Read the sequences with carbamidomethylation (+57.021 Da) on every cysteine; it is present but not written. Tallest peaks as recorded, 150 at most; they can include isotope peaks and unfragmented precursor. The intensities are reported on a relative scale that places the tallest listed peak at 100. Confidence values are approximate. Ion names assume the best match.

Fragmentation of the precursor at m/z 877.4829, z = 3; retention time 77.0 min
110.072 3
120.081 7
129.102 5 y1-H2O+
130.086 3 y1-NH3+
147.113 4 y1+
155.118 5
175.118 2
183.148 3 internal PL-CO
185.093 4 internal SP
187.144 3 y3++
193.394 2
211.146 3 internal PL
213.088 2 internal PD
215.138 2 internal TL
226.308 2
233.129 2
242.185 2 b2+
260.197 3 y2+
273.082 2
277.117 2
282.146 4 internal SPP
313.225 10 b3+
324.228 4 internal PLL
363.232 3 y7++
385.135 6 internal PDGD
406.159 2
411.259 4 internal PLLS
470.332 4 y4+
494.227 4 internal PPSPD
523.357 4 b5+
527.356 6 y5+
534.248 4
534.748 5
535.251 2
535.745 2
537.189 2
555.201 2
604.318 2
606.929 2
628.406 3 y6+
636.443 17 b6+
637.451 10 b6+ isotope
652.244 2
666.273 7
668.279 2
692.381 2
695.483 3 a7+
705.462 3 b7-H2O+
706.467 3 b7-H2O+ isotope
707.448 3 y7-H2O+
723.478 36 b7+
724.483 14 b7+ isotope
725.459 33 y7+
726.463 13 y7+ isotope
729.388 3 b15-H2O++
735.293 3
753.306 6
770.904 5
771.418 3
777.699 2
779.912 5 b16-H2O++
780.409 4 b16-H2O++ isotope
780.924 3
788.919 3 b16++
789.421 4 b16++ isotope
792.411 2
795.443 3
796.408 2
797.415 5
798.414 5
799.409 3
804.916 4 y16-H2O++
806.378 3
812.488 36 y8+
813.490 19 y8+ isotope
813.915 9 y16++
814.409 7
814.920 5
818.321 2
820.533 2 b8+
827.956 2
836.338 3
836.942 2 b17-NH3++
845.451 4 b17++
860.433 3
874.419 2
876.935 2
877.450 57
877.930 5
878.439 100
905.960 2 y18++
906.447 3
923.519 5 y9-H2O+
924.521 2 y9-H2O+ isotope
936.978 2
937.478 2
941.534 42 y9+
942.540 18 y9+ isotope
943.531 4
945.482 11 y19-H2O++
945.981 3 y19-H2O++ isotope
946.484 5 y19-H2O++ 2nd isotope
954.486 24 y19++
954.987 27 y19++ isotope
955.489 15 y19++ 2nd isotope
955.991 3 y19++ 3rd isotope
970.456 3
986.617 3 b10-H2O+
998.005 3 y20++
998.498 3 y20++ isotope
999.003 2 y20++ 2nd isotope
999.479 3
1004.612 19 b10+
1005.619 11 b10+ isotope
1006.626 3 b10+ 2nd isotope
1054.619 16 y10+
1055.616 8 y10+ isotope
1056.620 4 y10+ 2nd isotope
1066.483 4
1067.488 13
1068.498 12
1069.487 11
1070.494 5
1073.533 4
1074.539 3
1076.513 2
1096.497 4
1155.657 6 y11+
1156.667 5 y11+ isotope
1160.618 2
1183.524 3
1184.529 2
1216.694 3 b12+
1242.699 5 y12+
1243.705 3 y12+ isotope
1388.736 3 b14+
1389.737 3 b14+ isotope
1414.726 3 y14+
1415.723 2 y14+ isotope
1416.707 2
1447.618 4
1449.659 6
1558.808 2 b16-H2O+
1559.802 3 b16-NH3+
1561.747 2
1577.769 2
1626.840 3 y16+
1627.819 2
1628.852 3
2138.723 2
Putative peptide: KLAPLLSPPSPDGDSTLESPTGPLLK - near certain
Mods: none; Molecular formula: C118H196N28O39; Theoretical neutral mass: 2629.4214 Da; Mass error: +2.1 ppm; Intensity explained: 60%; Bond coverage: 20 of 25; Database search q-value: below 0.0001; From protein: Inner nuclear membrane protein Man1 (Lemd3, Q9WU40); Organism: Mus musculus; Measured neutral mass: 2629.427 Da

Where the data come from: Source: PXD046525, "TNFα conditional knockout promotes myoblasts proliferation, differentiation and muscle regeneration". The sample under study is from Mus musculus. Sample conditions: material: primary myoblasts; genotype: floxed control (Tnf flox); time: 2 days differentiation; extract: nuclear protein fraction. Protease used: trypsin. Fragmentation was carried out by HCD, with Orbitrap Exploris 480 as the instrument.